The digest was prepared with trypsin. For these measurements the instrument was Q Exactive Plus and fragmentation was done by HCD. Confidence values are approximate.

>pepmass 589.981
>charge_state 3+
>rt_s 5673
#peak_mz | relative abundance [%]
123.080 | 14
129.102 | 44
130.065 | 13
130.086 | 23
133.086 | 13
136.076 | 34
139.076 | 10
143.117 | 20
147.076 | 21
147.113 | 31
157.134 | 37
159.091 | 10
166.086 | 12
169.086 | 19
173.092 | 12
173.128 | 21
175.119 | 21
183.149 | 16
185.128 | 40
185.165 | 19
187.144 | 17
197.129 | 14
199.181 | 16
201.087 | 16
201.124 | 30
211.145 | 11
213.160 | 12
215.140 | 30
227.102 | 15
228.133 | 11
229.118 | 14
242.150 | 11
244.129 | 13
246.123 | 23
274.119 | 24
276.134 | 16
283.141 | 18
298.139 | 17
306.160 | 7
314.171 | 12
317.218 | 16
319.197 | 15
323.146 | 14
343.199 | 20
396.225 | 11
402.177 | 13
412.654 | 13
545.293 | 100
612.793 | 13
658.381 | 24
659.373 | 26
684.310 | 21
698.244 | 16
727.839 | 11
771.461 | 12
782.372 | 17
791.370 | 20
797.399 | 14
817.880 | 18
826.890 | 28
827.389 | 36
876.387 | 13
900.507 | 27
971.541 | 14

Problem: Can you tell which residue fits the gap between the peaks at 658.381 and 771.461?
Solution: Difference 113.080, in line with leucine or isoleucine (L/I) (residue mass 113.084).

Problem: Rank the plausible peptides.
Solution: SWQPANLAEIIPEATK
Est. probability: 99%

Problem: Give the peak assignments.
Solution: y1-H2O+ = 129.102; y1-NH3+ = 130.086; y1+ = 147.113; imm W = 159.091; a2+ = 246.123; b2+ = 274.119; int PAN = 283.141; int PEA = 298.139; int LAE = 314.171; y3+ = 319.197; int PANL = 396.225; b3+ = 402.177; y5+ = 545.293; y6+ = 658.381; b6+ = 684.310; y7+ = 771.461; b7+ = 797.399; y8+ = 900.507; y9+ = 971.541

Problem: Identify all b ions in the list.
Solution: b2, b3, b6 and b7.

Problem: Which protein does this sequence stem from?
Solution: Lipid binding protein (GL50803_005800, A0A644F1D4, Giardia intestinalis), residues 179 to 194.

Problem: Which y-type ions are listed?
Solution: y1, y3, y5, y6, y7, y8 and y9.